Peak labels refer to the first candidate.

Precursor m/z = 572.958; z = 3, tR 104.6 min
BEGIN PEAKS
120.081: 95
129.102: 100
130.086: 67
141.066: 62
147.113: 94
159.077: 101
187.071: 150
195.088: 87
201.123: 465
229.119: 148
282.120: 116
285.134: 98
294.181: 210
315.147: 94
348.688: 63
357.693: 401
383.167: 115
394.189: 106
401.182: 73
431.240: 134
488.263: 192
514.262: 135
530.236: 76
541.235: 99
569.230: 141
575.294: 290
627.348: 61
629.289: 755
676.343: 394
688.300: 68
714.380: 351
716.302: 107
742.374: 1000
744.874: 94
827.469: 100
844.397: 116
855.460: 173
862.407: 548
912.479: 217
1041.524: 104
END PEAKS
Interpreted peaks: 120.081 -> F immonium, 129.102 -> y1-H2O, 130.086 -> y1-NH3, 147.113 -> y1, 159.077 -> GE-CO internal, 187.071 -> GE internal, 195.088 -> GH internal, 201.123 -> a2, 229.119 -> b2, 282.120 -> SGH internal, 285.134 -> HF internal, 294.181 -> y2, 315.147 -> b5^2, 383.167 -> TSGH internal, 394.189 -> y7-H2O^2, 431.240 -> y3, 488.263 -> y4, 514.262 -> b4, 575.294 -> y5, 629.289 -> b5, 676.343 -> y6, 714.380 -> a6, 742.374 -> b6, 744.874 -> y13^2, 844.397 -> y8-H2O, 855.460 -> b7, 862.407 -> y8, 912.479 -> b8, 1041.524 -> b9
Best candidate: DLERDLIGETSGHFK
Probability correct: 0.99
PTMs: none | Chemical formula: C74H117N21O26 | Matched intensity: 84% | Protein: Annexin (nex-2, Q27512) | Residues: 312-326 | Neutral mass: 1715.852 Da | Order not fixed by the main ion series: D1-L2, E3-R4

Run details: Organisms in this study: Caenorhabditis elegans and Homo sapiens. The proteins were cleaved with trypsin. These are HCD spectra acquired on Q Exactive HF.